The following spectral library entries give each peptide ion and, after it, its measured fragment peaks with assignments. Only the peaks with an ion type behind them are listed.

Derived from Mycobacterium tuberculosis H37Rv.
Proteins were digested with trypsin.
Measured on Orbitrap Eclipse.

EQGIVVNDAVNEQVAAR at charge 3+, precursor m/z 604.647
1186.580 / 9 <y11>; 1072.534 / 7 <y10>
957.507 / 8 <y9>; 886.475 / 34 <y8>
869.448 / 11 <y8-NH3>; 855.421 / 9 <b8>
787.406 / 100 <y7>; 770.385 / 15 <y7-NH3>
673.363 / 31 <y6>; 655.357 / 7 <y6-H2O>
626.349 / 8 <b6>; 608.342 / 7 <b6-H2O>
544.321 / 40 <y5>; 527.285 / 21 <b5>
509.268 / 29 <b5-H2O>; 428.213 / 17 <b4>
416.262 / 31 <y4>; 410.203 / 29 <b4-H2O>
329.145 / 13 <internal VND>; 317.193 / 24 <y3>
301.116 / 8 <internal NDA>; 297.120 / 17 <b3-H2O>
270.181 / 7 <internal GIV>; 258.109 / 8 <b2>
246.156 / 12 <y2>; 244.094 / 7 <internal NE>
240.097 / 17 <b2-H2O>; 230.077 / 17 <internal ND>
175.119 / 28 <y1>
Probability: 99%